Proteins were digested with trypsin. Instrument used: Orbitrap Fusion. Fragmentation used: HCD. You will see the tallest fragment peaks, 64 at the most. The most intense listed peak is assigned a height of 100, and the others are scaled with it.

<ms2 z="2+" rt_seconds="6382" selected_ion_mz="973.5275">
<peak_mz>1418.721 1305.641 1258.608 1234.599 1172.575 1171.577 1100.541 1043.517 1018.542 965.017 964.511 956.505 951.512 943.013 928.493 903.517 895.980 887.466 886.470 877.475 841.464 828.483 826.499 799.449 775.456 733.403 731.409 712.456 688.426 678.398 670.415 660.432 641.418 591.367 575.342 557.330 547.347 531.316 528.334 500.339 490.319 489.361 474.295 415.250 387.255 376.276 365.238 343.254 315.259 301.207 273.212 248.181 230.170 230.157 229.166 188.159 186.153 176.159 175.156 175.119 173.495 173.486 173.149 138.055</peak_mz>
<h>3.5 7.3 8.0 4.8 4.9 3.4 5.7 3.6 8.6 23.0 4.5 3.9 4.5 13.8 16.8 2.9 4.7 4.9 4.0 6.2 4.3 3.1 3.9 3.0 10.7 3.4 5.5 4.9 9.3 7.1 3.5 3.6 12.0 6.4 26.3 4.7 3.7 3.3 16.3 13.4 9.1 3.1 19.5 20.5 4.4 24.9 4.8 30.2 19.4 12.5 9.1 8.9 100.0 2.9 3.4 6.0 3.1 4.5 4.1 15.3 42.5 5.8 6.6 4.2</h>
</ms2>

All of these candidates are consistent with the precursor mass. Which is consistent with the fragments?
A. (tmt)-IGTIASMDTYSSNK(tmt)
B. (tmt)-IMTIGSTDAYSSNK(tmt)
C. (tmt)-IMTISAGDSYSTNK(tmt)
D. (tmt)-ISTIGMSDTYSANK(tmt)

C
The b and y ion matches total 7 for A, 7 for B, 17 for C and 3 for D.

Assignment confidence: strong, 90%
Matched peaks: cleaved tag 230.170 | a1 315.259 | b1 343.254 | y1 376.276 | b2 474.295 | y2 490.319 | a3 547.347 | b3-H2O 557.330 | b3 575.342 | y3 591.367 | a4 660.432 | b4-H2O 670.415 | y4 678.398 | b4 688.426 | b5 775.456 | b6-H2O 828.483 | y5 841.464 | b7 903.517 | y6 928.493 | precursor-H2O++ 964.511 | b8 1018.542 | y7 1043.517 | y8 1100.541 | y9 1171.577 | y9 iso1 1172.575 | y10 1258.608